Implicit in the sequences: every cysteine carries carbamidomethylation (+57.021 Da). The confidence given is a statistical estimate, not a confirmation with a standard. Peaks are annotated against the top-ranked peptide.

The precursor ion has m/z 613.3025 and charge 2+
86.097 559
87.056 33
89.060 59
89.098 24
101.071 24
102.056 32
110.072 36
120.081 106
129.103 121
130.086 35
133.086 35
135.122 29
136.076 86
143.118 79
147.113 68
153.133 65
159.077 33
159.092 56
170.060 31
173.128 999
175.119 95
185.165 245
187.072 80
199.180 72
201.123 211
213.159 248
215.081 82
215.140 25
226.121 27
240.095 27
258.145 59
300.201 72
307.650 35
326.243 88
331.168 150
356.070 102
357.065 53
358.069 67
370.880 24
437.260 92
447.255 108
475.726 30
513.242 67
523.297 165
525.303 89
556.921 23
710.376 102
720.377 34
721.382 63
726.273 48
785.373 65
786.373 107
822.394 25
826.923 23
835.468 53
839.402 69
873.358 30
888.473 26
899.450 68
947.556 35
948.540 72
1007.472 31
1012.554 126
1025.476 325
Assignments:
  153.133 y1
  300.201 y2
  437.260 y3
  710.376 y5
  839.402 y6
  1025.476 y8
  513.242 y8^2
  201.123 b2
  258.145 b3
  135.122 y1-H2O
  822.394 y6-NH3
  475.726 y7-H2O^2
  1007.472 y8-H2O
  173.128 a2
  159.077 internal GE-CO
  187.072 internal GE
  86.097 Imm-L/I
  102.056 Imm-E
  110.072 Imm-H
  120.081 Imm-F
  159.092 Imm-W
Ranked matches:
- SLGEESWHFK[Label:13C(6)] (very high, 99%)
Modifications: a heavy SILAC label on K10
Elemental formula: C50[13C]6H78N14O17
Precursor mass error: +2.8 ppm
Intensity explained: 50%
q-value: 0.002
Species: Mus musculus
Stretches of unproven order: S1-L2, S6-W7

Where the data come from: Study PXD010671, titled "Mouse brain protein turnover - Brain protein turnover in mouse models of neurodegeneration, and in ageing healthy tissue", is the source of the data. The biological material was derived from Mus musculus. Conditions of this sample: medium: heavy lysine (13C6-lysine) diet. The peptides come from proteins digested with trypsin. The instrument in this experiment was Q Exactive; ions were fragmented by HCD.